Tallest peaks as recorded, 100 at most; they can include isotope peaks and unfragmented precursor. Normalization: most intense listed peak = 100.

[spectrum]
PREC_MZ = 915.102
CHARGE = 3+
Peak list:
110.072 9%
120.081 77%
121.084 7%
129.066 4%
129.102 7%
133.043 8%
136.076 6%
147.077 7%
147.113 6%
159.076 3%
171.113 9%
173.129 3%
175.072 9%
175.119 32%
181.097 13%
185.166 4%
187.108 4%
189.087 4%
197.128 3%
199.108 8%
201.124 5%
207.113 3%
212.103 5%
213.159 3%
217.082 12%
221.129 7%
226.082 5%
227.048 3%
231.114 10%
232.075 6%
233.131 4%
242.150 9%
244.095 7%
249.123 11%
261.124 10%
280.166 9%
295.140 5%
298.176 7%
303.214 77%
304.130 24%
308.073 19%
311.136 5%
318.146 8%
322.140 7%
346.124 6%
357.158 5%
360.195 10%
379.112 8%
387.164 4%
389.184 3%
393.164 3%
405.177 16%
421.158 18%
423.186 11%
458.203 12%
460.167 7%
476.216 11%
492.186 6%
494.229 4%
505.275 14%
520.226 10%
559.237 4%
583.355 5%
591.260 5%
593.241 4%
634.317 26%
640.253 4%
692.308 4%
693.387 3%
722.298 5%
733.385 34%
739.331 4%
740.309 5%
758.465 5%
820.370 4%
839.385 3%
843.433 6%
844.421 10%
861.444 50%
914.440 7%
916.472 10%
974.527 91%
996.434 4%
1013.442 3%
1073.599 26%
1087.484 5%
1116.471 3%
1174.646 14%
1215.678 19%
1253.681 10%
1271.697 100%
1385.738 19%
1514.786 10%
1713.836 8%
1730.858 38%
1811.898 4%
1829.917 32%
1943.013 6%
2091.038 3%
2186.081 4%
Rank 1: SSFTAC(+57.02)M(+15.99)LVSEENPTVIQVESDKR
Confidence in the match: confident
Backbone bonds with an ion: 19 of 23; Neutral mass: 2742.284 Da
Ion assignments:
ion	m/z
imm F	120.081
imm F 13C	121.084
imm C(cam)	133.043
a2	147.077
int. PT-CO	171.113
int. TV-CO	173.129
b2	175.072
y1	175.119
int. PT-H2O	181.097
int. LV-CO	185.166
int. VS	187.108
int. SE-CO	189.087
int. PT	199.108
int. TV	201.124
int. NP	212.103
int. LV	213.159
int. SE	217.082
int. FT-CO	221.129
int. EN-H2O	226.082
int. FT-H2O	231.114
int. AC(+57.02)	232.075
int. IQ	242.150
int. EN	244.095
int. FT	249.123
int. PTV-H2O	280.166
int. PTV	298.176
y2	303.214
b3-H2O	304.130
int. C(+57.02)M(+15.99)	308.073
b3	322.140
int. SEE	346.124
int. M(+15.99)LV	360.195
int. AC(+57.02)M(+15.99)	379.112
b4-H2O	405.177
int. C(+57.02)M(+15.99)L	421.158
b4	423.186
int. SEEN	460.167
b5-H2O	476.216
b5	494.229
y4	505.275
int. C(+57.02)M(+15.99)LV	520.226
y5	634.317
y6	733.385
y7-H2O	843.433
y7-NH3	844.421
y7	861.444
y8	974.527
b9	1013.442
y9	1073.599
y10	1174.646
y11-H2O	1253.681
y11	1271.697
y12	1385.738
y13	1514.786
y15-NH3	1713.836
y15	1730.858
y16	1829.917
y17	1943.013
y19-CH4SO	2186.081

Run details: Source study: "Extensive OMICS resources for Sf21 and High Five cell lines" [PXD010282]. The study covers Spodoptera frugiperda and Trichoplusia ni. Sample details: strain: Sf21; material: cells; extract: tryptic peptides, high pH reversed-phase prefractionated; method: MaxQuant Andromeda peak list, HCD FTMS. Proteolysis was carried out with trypsin. Peaks come from MaxQuant's processed lists, in which most multiply charged fragments are given as 1+.